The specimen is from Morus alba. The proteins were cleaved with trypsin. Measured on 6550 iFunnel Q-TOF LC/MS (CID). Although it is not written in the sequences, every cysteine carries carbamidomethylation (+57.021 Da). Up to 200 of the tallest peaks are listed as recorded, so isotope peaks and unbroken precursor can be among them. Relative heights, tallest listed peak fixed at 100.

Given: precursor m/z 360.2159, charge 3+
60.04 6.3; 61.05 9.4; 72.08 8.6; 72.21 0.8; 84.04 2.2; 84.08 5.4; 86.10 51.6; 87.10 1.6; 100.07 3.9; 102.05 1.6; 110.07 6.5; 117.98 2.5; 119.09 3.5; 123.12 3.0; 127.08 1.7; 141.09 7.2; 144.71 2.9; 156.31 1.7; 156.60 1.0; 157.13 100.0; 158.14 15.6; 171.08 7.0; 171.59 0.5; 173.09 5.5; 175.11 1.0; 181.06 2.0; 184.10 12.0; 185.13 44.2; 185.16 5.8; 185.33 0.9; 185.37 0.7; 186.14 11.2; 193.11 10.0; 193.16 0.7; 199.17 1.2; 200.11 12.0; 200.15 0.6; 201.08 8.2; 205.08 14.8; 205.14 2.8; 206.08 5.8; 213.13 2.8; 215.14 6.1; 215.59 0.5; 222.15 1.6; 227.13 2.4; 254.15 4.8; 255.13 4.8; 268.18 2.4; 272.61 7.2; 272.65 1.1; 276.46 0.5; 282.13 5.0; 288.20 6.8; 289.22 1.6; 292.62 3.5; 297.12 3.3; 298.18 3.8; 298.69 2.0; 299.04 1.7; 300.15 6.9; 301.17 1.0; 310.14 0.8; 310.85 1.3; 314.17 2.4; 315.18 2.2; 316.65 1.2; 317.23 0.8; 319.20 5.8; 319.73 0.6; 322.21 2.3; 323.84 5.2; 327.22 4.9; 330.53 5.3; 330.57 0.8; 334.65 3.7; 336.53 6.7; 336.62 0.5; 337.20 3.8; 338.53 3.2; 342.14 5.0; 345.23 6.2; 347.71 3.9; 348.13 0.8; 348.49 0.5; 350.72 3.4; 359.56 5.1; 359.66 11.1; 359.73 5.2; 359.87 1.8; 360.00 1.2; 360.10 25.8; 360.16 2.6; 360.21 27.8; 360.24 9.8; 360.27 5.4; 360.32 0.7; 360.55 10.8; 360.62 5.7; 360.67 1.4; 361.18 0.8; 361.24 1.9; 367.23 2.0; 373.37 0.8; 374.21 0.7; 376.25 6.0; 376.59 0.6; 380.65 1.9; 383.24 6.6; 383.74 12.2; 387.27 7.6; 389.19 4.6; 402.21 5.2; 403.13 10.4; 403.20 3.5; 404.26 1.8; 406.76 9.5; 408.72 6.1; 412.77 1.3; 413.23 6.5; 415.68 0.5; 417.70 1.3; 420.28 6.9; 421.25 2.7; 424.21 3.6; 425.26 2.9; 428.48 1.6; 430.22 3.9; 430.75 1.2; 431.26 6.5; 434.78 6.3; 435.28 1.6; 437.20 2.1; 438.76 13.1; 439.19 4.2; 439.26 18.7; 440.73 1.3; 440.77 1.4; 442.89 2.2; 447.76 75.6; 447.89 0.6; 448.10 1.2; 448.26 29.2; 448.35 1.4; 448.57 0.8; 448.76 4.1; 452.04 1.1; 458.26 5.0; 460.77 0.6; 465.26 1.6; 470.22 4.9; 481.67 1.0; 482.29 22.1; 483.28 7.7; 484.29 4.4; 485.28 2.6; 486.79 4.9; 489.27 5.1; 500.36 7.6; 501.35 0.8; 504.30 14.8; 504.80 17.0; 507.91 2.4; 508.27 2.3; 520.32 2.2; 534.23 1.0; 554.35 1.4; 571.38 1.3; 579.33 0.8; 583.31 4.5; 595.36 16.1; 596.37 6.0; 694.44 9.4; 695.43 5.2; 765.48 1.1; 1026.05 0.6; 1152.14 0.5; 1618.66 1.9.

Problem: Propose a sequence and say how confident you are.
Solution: ALEAVIGHLR (0.99)

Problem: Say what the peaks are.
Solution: y2+ = 288.20; y3+ = 425.26; y3++ = 213.13; y4+ = 482.29; y5+ = 595.36; y5++ = 298.18; y6+ = 694.44; y6++ = 347.71; y7+ = 765.48; y7++ = 383.24; y8++ = 447.76; y9++ = 504.30; b2+ = 185.13; b3+ = 314.17; y4-NH3+ = 465.26; y8-H2O++ = 438.76; a2+ = 157.13; p+++ = 360.21; internal-IGHL = 421.25; immonium V = 72.08; immonium E-H2O = 84.04; immonium L/I = 86.10; immonium H = 110.07; a2+ M+1 = 158.14; y8++ M+1 = 448.26; y8++ M+2 = 448.76; y9++ M+1 = 504.80; y5+ M+1 = 596.37

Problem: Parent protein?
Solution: Poly(RC)-binding protein 3 (L484_005636, W9SIR6, Morus notabilis), residues 239 to 248.